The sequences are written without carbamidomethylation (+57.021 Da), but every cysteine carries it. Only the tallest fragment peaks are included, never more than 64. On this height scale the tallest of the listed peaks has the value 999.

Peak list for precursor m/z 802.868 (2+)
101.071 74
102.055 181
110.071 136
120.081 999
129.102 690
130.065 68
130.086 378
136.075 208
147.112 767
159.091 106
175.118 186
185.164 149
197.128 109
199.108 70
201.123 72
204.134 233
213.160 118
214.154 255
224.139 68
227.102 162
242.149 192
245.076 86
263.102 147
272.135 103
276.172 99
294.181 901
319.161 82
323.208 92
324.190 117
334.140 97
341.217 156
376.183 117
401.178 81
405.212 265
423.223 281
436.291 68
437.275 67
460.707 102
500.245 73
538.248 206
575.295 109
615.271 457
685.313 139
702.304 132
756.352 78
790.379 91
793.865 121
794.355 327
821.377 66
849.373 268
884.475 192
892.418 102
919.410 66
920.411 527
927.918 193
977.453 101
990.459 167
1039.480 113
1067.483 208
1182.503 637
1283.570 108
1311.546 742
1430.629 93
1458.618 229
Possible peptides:
#1 RDEVDSFAFDEFK, 99%
Calculated mass: 1603.7155 Da | Explained intensity: 72% | Backbone bonds with an ion: 11 of 12 | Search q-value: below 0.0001 | Precursor neutral mass: 1603.721 Da | Order not fixed by the main ion series: R1-D2
Peak assignments:
147.112,y1
294.181,y2
423.223,y3
538.248,y4
685.313,y5
756.352,y6
990.459,y8
272.135,b2
401.178,b3
500.245,b4
615.271,b5
702.304,b6
849.373,b7
920.411,b8
460.707,b8²⁺
1067.483,b9
1182.503,b10
1311.546,b11
1458.618,b12
129.102,y1-H2O
130.086,y1-NH3
276.172,y2-H2O
405.212,y3-H2O
821.377,a7
892.418,a8
1039.480,a9
793.865,p-H2O²⁺
794.355,p-NH3²⁺
245.076,int(DE)
263.102,int(FD)
334.140,int(AFD)
102.055,immonium E
120.081,immonium F

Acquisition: The sample was prepared from Marchantia polymorpha. Digest: trypsin. How were the spectra acquired? On Q Exactive Plus, using HCD.